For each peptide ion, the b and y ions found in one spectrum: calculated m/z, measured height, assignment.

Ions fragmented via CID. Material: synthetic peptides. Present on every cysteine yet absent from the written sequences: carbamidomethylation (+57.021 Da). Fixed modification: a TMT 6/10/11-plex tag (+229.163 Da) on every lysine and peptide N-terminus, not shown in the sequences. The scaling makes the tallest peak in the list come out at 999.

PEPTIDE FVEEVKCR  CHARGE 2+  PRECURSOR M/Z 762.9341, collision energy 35
- 335.150 (80) "y2";
- 377.239 (599) "b1";
- 396.242 (60) "y4++";
- 460.763 (120) "y5++";
- 476.307 (490) "b2";
- 525.284 (140) "y6++";
- 574.818 (210) "y7++";
- 595.863 (80) "b6++";
- 605.350 (699) "b3";
- 675.878 (480) "b7++";
- 692.407 (430) "y3";
- 734.392 (999) "b4";
- 791.476 (879) "y4";
- 833.461 (210) "b5";
- 920.518 (619) "y5";
- 1049.561 (500) "y6";
- 1148.630 (809) "y7";
- 1190.719 (180) "b6";
- 1350.749 (440) "b7"

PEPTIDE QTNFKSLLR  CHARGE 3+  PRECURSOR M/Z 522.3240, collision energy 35
- 175.119 (210) "y1";
- 288.203 (30) "y2";
- 358.229 (90) "b1";
- 401.287 (30) "y3";
- 423.292 (10) "y5++";
- 459.276 (30) "b2";
- 488.319 (50) "y4";
- 496.826 (150) "y6++";
- 539.326 (170) "b5++";
- 553.848 (40) "y7++";
- 573.319 (190) "b3";
- 582.843 (430) "b6++";
- 604.372 (200) "y8++";
- 639.385 (779) "b7++";
- 695.927 (999) "b8++";
- 720.388 (50) "b4"

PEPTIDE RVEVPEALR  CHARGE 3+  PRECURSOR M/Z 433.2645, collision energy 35
- 175.119 (220) "y1";
- 193.639 (70) "b1++";
- 243.174 (40) "b2++";
- 288.203 (20) "y2";
- 293.171 (539) "y5++";
- 307.695 (999) "b3++";
- 342.706 (10) "y6++";
- 357.229 (230) "b4++";
- 359.240 (320) "y3";
- 386.271 (20) "b1";
- 405.755 (50) "b5++";
- 407.227 (20) "y7++";
- 456.761 (120) "y8++";
- 470.277 (709) "b6++";
- 488.283 (120) "y4";
- 505.795 (949) "b7++";
- 562.337 (659) "b8++";
- 585.336 (709) "y5";
- 614.382 (40) "b3";
- 684.404 (170) "y6";
- 713.451 (60) "b4";
- 813.446 (20) "y7";
- 912.515 (10) "y8";
- 939.546 (10) "b6";
- 1010.583 (60) "b7"

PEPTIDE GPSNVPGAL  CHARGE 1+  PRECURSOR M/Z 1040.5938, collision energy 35
- 357.213 (10) "y4";
- 471.276 (30) "b3";
- 585.319 (629) "b4";
- 657.357 (20) "y7";
- 684.388 (999) "b5";
- 754.409 (30) "y8";
- 781.441 (20) "b6";
- 838.462 (60) "b7";
- 909.499 (250) "b8"

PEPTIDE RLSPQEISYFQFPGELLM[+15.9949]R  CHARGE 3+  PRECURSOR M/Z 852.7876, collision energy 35
- 406.253 (10) "b5++";
- 416.223 (20) "y7++";
- 470.774 (70) "b6++";
- 489.758 (20) "y8++";
- 527.316 (50) "b7++";
- 548.323 (20) "y4";
- 570.832 (70) "b8++";
- 586.387 (10) "b3";
- 652.364 (70) "b9++";
- 725.898 (80) "b10++";
- 734.387 (50) "y6";
- 789.927 (250) "b11++";
- 831.439 (999) "y7";
- 863.462 (150) "b12++";
- 940.541 (20) "b6";
- 978.508 (90) "y8";
- 1005.020 (20) "b15++";
- 1053.625 (30) "b7";
- 1061.562 (20) "b16++";
- 1106.566 (40) "y9";
- 1118.104 (10) "b17++";
- 1140.657 (20) "b8";
- 1191.622 (20) "b18++";
- 1253.635 (40) "y10";
- 1303.721 (20) "b9";
- 1450.789 (20) "b10";
- 1503.730 (20) "y12";
- 1578.848 (20) "b11";
- 1725.916 (10) "b12"

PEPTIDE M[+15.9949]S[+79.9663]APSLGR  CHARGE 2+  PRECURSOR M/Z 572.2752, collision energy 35
- 175.119 (40) "y1";
- 232.140 (50) "y2";
- 345.224 (60) "y3";
- 377.206 (120) "b1";
- 432.257 (30) "y4";
- 529.309 (629) "y5";
- 544.204 (190) "b2";
- 600.346 (999) "y6";
- 615.241 (20) "b3";
- 767.345 (30) "y7";
- 799.326 (30) "b5";
- 912.410 (30) "b6";
- 969.431 (40) "b7"

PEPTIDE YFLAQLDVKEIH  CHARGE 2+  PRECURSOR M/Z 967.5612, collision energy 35
- 393.234 (70) "b1";
- 485.282 (30) "y6++";
- 540.302 (110) "b2";
- 605.853 (10) "y8++";
- 653.386 (110) "b3";
- 724.423 (100) "b4";
- 755.461 (70) "y4";
- 768.963 (110) "b9++";
- 771.448 (20) "y11++";
- 833.484 (849) "b10++";
- 852.482 (180) "b5";
- 854.530 (280) "y5";
- 890.026 (999) "b11++";
- 1080.593 (300) "b7";
- 1082.641 (110) "y7";
- 1179.661 (70) "b8";
- 1210.699 (80) "y8";
- 1281.736 (100) "y9";
- 1394.820 (40) "y10";
- 1536.919 (20) "b9";
- 1541.889 (60) "y11";
- 1665.962 (20) "b10";
- 1779.046 (90) "b11"